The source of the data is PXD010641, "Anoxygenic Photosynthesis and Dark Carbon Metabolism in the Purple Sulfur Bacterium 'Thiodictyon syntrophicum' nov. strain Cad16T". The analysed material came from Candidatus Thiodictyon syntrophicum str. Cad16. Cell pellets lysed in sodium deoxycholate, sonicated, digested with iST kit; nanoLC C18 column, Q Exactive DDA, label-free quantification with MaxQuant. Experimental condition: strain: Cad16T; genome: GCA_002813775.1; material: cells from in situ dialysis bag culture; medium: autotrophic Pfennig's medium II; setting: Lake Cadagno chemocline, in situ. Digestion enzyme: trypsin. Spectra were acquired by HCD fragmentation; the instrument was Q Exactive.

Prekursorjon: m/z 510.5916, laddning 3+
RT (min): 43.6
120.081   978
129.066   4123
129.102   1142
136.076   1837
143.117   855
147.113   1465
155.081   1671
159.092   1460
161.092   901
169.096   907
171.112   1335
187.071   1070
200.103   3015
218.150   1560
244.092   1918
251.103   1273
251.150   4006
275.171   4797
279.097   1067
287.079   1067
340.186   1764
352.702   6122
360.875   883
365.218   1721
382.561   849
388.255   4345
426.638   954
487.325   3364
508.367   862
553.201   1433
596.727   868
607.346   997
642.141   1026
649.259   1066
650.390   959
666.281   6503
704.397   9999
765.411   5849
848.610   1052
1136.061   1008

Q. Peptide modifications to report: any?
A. No, none to report.

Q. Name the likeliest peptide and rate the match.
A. LHGDQDVDYVLGAK
Reliability: confident, 99%

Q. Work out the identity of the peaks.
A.
ion	m/z
y1-H2O	129.102
imm Y	136.076
internal LG-CO	143.117
y1	147.113
internal LG	171.112
y2	218.150
internal DQ	244.092
internal DY-CO	251.103
b2	251.150
y3	275.171
internal DY	279.097
y4	388.255
y5	487.325
b6-NH3	649.259
y6	650.390
b6	666.281
y7	765.411
Looks chimeric with: AGADPIEFAK, 2+, precursor 509.76. Ions: b2 129.066, b3 200.103, y3 365.218, y5 607.346, y6 704.397